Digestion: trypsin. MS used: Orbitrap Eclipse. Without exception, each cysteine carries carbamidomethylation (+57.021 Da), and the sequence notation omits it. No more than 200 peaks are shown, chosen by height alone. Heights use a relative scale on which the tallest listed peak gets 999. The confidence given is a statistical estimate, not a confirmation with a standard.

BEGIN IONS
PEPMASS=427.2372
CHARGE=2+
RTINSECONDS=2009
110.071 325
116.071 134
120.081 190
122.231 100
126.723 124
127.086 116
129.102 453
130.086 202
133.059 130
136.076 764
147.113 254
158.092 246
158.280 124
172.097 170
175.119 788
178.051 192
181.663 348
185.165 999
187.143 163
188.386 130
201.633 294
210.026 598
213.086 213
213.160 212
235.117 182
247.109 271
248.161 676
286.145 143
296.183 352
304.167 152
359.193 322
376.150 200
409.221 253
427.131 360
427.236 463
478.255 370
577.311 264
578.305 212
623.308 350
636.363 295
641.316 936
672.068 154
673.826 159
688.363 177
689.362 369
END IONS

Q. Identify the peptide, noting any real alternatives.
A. LVYTETK 0.95

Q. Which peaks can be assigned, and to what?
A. a2 185.17, y5 641.32, immonium Y 136.08, y2 248.16, precursor++ 427.24, y1-H2O 129.10, y4 478.26, y5-H2O 623.31, y3-H2O 359.19, y1 147.11, b2 213.16, y1-NH3 130.09

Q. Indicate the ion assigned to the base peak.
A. The peak at m/z 185.165 comes from a2, that is, the first 2 residues (LV), charge 1+, minus CO.

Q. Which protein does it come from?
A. Conserved protein (Rv0822c, I6WZI4), residues 311 to 317.

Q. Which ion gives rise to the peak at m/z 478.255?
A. m/z 478.255 is y4: the last 4 residues (TETK), charge 1+.

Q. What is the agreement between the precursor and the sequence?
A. +0.7 ppm, based on a calculated m/z of 427.2369.